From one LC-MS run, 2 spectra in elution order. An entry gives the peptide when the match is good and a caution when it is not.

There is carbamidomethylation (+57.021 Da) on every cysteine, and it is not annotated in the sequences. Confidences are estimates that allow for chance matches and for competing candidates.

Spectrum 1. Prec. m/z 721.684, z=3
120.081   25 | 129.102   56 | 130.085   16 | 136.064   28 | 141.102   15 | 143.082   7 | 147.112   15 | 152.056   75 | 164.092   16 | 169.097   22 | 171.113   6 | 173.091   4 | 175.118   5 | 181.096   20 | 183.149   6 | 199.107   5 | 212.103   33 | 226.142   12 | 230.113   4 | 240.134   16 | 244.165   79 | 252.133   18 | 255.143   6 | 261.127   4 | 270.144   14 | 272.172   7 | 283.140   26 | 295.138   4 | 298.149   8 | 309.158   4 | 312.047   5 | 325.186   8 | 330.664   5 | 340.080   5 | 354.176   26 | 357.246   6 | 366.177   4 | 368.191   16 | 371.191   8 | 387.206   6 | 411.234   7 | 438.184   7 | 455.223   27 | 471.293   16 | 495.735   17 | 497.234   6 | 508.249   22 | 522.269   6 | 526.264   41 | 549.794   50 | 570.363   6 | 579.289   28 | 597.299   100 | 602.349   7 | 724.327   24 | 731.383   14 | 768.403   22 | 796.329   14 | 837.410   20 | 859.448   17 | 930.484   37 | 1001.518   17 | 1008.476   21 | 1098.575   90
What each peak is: y1 +K at 147.112, y2 +P at 244.165, y3 +I at 357.246, y6 +SGT at 602.349, y7 +E at 731.383, y8 +Q at 859.448, y9 +A at 930.484, y10 +A at 1001.518, y11 +P at 1098.575, y11++ at 549.794, b2 +AA at 143.082, y1-H2O at 129.102, y1-NH3 at 130.085, b3-H3PO4 at 212.103, b4-H3PO4 at 283.140, b5-H3PO4 at 354.176, b6-H3PO4 at 455.223, b7-H3PO4 at 526.264, b8-H3PO4 at 597.299, AP-CO internal at 141.102, AP internal at 169.097, PT-CO internal at 171.113, AT internal at 173.091, PT-H2O internal at 181.096, PT internal at 199.107, AAP internal at 240.134, APT-H2O internal at 252.133, APT internal at 270.144, PAAQ internal at 368.191, PTAT internal at 371.191, PAAQE internal at 497.234
Assignment: AAS(ph)AATAAPTATPAAQESGTIPK (confidence 0.65); alternatively AASAAT(ph)AAPTATPAAQESGTIPK (confidence 0.15); alternatively AASAATAAPTAT(ph)PAAQESGTIPK (confidence 0.10); alternatively AASAATAAPT(ph)ATPAAQESGTIPK (confidence 0.10)
Positional isomers that this scan does not fully resolve.
Protein's organism: Homo sapiens; Measured neutral mass: 2162.030 Da

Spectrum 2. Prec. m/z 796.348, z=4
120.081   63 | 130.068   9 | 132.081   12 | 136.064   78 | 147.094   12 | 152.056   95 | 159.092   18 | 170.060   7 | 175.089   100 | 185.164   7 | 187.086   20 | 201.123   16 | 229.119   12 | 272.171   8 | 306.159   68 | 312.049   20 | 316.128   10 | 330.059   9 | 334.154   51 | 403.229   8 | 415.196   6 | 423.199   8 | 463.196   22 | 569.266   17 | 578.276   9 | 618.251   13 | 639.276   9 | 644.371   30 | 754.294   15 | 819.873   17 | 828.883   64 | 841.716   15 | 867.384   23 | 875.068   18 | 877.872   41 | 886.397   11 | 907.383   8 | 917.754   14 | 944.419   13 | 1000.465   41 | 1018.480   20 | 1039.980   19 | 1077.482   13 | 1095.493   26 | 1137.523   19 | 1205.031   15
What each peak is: y3 +LDR at 403.229, y5 +LQ at 644.371, y10++ at 618.251, y15++ at 877.872, b2 +FW at 334.154, b3 +E at 463.196, y9-H3PO4 at 1000.465, y10-H3PO4 at 1137.523, y10-H3PO4++ at 569.266, y15-H3PO4++ at 828.883, y16-H3PO4++ at 886.397, y19-H3PO4++ at 1039.980, a2 at 306.159, IS internal at 201.123, EV internal at 229.119, WE internal at 316.128, WEV internal at 415.196, HGID internal at 423.199, immonium F at 120.081, immonium W at 159.092
Assignment: FWEVISDEHGIDPTGTYHGDS(ph)DLQLDR (confidence 0.90)
Protein's organism: Homo sapiens; Measured neutral mass: 3181.363 Da

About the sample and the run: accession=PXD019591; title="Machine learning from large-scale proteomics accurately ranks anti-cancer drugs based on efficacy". The sample was obtained from Homo sapiens. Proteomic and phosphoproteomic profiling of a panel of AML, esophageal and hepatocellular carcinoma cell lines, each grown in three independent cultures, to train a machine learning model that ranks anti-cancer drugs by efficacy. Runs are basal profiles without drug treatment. Conditions of this sample: material: cancer cell line. For digestion, trypsin was used. The spectra were recorded on Q Exactive Plus.